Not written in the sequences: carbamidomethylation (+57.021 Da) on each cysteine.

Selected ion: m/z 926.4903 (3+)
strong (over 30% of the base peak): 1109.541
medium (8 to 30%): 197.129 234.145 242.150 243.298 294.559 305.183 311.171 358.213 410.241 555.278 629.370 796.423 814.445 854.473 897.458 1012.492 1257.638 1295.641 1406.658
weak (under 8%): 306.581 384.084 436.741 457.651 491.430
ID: QLSVPFLSALGQLQWPDTTLNYASK - fairly confident, 90%
Mods: none
Monoisotopic mass: 2776.4436 Da
Error: +2.0 ppm
Explained intensity: 80%
Cleavages seen: 8 of 24
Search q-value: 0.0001
Measured neutral mass: 2776.449 Da
Order not shown by the fragments: Q1-L2, S3-Q14, T19-Y22, S24-K25
Explained peaks: y(10) at 1109.541, b(2) at 242.150, y(11) at 1295.641, b(4)-H2O at 410.241, b(3)-H2O at 311.171, y(9) at 1012.492, y(8) at 897.458, y(10)++ at 555.278, y(12)-NH3 at 1406.658, y(7) at 796.423, b(8)-H2O at 854.473, PFL internal at 358.213, PFLSAL internal at 629.370, y(3) at 305.183, VP internal at 197.129, y(2) at 234.145

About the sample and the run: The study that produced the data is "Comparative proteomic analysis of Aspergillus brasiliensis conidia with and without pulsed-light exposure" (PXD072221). The sample comes from Aspergillus brasiliensis CBS 101740. Experimental condition: strain: CBS 101740; material: conidia; treatment: untreated control; dose: 0 J/cm2. Cleaved with trypsin. Spectra were acquired on Q Exactive HF.